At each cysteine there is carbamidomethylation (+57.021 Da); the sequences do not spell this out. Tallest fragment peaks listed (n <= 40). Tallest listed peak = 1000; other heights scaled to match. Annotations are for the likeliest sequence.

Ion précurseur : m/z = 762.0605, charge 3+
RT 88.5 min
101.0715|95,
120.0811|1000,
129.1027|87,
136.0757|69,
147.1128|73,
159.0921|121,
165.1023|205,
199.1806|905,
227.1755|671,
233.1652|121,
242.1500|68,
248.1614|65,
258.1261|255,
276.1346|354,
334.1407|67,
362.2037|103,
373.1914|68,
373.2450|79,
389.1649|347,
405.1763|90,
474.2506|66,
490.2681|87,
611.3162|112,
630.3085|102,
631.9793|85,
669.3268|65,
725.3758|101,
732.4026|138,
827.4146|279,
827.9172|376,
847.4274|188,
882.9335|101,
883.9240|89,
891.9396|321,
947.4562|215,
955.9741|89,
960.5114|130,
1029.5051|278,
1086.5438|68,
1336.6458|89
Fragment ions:
101.07  Q immonium
120.08  F immonium
129.10  y1-H2O
147.11  y1
199.18  a2
227.18  b2
248.16  y2
276.13  FQ internal
334.14  EGF internal
362.20  y3
405.18  FQE internal
490.27  y4
611.32  y10²⁺
725.38  y12²⁺
732.40  y6
827.41  y14²⁺
827.92  y14²⁺ M+1
847.43  y7
882.93  y15-H2O²⁺
891.94  y15²⁺
947.46  y16-NH3²⁺
955.97  y16²⁺
960.51  y8
1029.51  y17²⁺
1336.65  y11
Call: ILFQEGFIDNFIDNKQNTK
How sure: confident
Precursor mass error: +2.7 ppm | Share of listed intensity explained: 77% | Cleavages seen: 14 of 18 | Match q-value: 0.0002

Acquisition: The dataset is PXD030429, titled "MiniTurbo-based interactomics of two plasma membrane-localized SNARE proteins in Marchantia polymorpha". The sample was prepared from Marchantia polymorpha. Protease used: trypsin. Acquisition: HCD on Q Exactive.